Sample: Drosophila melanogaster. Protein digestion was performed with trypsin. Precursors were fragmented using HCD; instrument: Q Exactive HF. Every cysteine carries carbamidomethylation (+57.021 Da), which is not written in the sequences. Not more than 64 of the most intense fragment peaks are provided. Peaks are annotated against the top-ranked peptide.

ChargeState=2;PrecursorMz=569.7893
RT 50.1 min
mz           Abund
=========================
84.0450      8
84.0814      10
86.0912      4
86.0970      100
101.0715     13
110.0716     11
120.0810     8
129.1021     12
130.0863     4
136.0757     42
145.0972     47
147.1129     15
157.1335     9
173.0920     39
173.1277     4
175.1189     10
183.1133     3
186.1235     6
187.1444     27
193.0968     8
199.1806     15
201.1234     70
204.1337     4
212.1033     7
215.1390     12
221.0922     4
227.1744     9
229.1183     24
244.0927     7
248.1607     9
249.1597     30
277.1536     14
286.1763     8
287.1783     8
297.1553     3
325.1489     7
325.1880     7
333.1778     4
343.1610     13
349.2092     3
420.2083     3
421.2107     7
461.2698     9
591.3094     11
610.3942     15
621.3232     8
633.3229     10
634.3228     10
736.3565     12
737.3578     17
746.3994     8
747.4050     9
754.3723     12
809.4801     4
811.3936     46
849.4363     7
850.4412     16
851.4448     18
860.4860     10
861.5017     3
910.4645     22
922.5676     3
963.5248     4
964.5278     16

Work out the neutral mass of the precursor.
The value is 1137.564 Da, the product of (m/z − 1.00728) and 2.

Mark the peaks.
84.0450 immonium E-H2O, 86.0970 immonium L/I, 136.0757 immonium Y, 175.1189 y1, 201.1234 a2, 229.1183 b2, 591.3094 y5, 736.3565 y6-H2O, 754.3723 y6, 811.3936 y7, 910.4645 y8

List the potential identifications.
DIVGYSESLR (prob. 0.99)